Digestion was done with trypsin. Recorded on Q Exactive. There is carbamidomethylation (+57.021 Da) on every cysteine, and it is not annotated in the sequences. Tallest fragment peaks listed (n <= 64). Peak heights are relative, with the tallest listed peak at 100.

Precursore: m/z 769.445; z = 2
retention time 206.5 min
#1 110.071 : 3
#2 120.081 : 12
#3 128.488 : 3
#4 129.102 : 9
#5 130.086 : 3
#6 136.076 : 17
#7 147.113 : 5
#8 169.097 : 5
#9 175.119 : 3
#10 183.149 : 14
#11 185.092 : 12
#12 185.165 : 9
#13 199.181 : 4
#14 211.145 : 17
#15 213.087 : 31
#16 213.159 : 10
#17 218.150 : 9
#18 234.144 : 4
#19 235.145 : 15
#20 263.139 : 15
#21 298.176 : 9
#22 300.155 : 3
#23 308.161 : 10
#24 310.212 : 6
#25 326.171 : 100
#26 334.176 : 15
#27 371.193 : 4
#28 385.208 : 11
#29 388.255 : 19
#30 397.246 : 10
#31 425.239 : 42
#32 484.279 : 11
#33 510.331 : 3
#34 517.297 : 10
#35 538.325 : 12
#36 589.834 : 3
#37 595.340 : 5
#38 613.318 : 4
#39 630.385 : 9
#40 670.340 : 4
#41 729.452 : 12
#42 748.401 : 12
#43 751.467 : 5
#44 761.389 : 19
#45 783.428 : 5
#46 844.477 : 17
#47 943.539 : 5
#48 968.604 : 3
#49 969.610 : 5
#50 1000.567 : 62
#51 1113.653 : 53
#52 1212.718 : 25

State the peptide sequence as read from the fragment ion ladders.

The precursor ion (m/z 769.445, charge 2+) has a neutral mass of 1536.875 Da.

y ladder, starting at 19.018 for water plus a proton, read from the C-terminus:
y1 147.113: +128.095 = K
y2 218.150: +71.037 = A
y4 388.255: +170.105 = possibly A + V, or G + L/I (order not shown)
y5 517.297: +129.042 = E
y6 630.385: +113.088 = L/I
y7 729.452: +99.067 = V
y8 844.477: +115.025 = D
y9 943.539: +99.062 = V
y10 1000.567: +57.028 = G
y11 1113.653: +113.086 = L/I
y12 1212.718: +99.065 = V
The last y ion falls 325.16 short of MH+, which corresponds to an unresolved gap

Take a proton (1.007) as the start and read the b series from the N-terminus:
b2 213.087: +212.080 = possibly D + P (order not shown)
b3 326.171: +113.084 = L/I
b4 425.239: +99.068 = V
b5 538.325: +113.086 = L/I
b6 595.340: +57.015 = G

Result: <212.080>LVLGVDVLE<170.105>AK, incomplete where a mass is shown. Read L as L or I.

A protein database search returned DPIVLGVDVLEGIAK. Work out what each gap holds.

Gap 212.080 -> DP (212.080)
Gap 170.105 -> GI (170.106)
Whole peptide: calculated 1536.876 Da, measured 1536.875.

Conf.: 0.99
Peaks accounted for: 147.113 (y1) | 218.150 (y2) | 388.255 (y4) | 517.297 (y5) | 630.385 (y6) | 729.452 (y7) | 844.477 (y8) | 943.539 (y9) | 1000.567 (y10) | 1113.653 (y11) | 1212.718 (y12) | 213.087 (b2) | 326.171 (b3) | 425.239 (b4) | 538.325 (b5) | 595.340 (b6) | 129.102 (y1-H2O) | 130.086 (y1-NH3) | 308.161 (b3-H2O) | 185.092 (a2) | 298.176 (a3) | 397.246 (a4) | 510.331 (a5) | 183.149 (int(PI-CO)) | 185.165 (int(IV-CO)) | 211.145 (int(PI)) | 213.159 (int(IV)) | 300.155 (int(LEG)) | 310.212 (int(PIV)) | 371.193 (int(GVDV)) | 385.208 (int(LGVD))